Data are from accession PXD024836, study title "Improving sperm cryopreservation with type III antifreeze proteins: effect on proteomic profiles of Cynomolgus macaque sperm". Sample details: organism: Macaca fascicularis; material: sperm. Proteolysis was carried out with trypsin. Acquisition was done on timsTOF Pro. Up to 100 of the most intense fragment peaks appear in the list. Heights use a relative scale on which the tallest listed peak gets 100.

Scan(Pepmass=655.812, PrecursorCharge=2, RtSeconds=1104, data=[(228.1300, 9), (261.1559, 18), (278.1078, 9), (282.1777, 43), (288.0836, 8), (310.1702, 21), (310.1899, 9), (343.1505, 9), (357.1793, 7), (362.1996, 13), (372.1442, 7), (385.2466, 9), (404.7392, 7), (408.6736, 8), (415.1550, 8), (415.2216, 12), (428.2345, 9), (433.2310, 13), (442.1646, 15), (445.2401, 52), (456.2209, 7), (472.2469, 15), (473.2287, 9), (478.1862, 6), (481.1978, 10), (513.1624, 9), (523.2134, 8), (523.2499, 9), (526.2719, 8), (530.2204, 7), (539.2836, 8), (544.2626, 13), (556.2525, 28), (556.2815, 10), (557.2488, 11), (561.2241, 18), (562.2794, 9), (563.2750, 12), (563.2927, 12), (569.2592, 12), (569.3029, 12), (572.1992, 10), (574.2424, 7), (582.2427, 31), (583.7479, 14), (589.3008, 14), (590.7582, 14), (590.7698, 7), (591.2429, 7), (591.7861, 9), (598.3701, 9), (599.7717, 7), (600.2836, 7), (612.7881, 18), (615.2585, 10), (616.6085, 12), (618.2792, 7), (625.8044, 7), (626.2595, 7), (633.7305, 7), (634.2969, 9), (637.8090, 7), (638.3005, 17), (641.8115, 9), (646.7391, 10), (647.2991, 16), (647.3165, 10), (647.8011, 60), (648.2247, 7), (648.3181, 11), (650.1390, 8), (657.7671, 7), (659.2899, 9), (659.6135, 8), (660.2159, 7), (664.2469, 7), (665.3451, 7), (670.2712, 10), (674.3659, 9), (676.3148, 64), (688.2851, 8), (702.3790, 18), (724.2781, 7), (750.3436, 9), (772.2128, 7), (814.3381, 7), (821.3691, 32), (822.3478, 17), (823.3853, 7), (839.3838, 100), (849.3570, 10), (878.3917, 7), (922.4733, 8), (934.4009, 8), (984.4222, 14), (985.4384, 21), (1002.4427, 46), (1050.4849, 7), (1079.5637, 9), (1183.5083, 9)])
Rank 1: none found
Neutral mass: 1309.609 Da